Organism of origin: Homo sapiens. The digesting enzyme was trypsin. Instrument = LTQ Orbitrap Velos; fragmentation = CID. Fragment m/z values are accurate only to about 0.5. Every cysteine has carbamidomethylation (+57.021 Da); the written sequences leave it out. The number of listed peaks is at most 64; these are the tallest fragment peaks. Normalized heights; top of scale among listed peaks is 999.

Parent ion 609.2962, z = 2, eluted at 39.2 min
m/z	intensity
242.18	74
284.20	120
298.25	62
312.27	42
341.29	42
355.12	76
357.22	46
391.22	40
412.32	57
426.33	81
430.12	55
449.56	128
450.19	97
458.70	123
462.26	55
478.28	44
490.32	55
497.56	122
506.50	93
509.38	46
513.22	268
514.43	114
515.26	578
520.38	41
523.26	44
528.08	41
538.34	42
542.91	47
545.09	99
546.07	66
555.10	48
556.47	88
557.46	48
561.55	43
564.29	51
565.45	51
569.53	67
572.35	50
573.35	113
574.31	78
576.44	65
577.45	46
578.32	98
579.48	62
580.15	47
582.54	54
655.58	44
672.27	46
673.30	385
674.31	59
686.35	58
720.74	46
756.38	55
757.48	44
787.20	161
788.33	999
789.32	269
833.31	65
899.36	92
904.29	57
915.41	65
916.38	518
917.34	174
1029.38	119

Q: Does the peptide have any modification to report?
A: Yes, record a heavy SILAC label on R10.

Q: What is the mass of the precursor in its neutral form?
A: The m/z less the proton mass (1.00728), all multiplied by 2, is 1216.578 Da.

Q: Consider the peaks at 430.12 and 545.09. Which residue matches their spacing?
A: A gap of 114.97 fits aspartate (D), residue mass 115.03.

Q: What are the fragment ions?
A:
284.20 b3-H2O
298.25 y2
412.32 b4-H2O
426.33 y3
430.12 b4
458.70 y7²⁺
513.22 y4
515.26 y8²⁺
545.09 b5
673.30 y5
674.31 y5 13C
788.33 y6
789.32 y6 13C
899.36 y7-NH3
916.38 y7
917.34 y7 13C
1029.38 y8

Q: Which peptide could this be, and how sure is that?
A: STLQDCSQLR[Label:13C(6)15N(4)] [99%]

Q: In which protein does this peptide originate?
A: Coiled-coil domain-containing protein 9B (CCDC9B, Q6ZUT6), residues 271 to 280.

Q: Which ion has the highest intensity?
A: You are looking at y6 at m/z 788.33, which corresponds to the last 6 residues (DCSQLR), charge 1+.

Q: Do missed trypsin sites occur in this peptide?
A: Zero missed sites.

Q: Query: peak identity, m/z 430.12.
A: The signal at m/z 430.12 is annotated b4: the first 4 residues (STLQ), charge 1+.